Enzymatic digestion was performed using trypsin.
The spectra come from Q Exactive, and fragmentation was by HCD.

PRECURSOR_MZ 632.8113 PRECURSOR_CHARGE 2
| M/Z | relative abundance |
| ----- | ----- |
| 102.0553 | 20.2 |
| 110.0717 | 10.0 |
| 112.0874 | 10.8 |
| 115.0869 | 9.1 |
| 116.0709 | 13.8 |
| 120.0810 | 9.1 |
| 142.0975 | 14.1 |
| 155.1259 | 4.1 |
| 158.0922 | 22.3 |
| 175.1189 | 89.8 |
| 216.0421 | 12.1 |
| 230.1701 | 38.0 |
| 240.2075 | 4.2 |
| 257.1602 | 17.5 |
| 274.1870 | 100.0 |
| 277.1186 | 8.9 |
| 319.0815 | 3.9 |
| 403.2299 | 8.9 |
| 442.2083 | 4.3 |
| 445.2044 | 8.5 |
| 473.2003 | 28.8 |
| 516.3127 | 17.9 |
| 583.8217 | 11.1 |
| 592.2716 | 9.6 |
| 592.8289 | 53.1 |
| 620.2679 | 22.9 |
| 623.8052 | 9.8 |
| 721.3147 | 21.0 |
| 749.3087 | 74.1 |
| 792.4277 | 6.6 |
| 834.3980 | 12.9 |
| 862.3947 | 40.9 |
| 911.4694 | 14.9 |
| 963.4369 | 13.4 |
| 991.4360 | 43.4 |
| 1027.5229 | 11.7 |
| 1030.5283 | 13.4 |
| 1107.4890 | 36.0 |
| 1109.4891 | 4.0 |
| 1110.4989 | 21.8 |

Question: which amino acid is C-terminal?
It is arginine (R).

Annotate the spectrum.
y1 +R 175.1189, y2 +V 274.1870, y3 +E 403.2299, y4 +L 516.3127, y6 +FE 792.4277, b1 +[+229.1629]-Y[+79.9663] 473.2003, b2 +F 620.2679, b3 +E 749.3087, b4 +L 862.3947, b5 +E 991.4360, y1-NH3 158.0922, y2-NH3 257.1602, a1 445.2044, a2 592.2716, a3 721.3147, a4 834.3980, a5 963.4369, parent-H3PO4²⁺ 583.8217, parent-H2O²⁺ 623.8052, int. FE 277.1186, immonium E 102.0553, immonium R-NH3 112.0874, immonium F 120.0810, immonium Y(ph) 216.0421, intact tag 230.1701

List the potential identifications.
[+229.1629]-Y[+79.9663]FELEVR, very high

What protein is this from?
Protein scribble homolog (SCRIB, Q14160), residues 1360 to 1366.

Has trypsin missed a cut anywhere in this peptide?
No, none.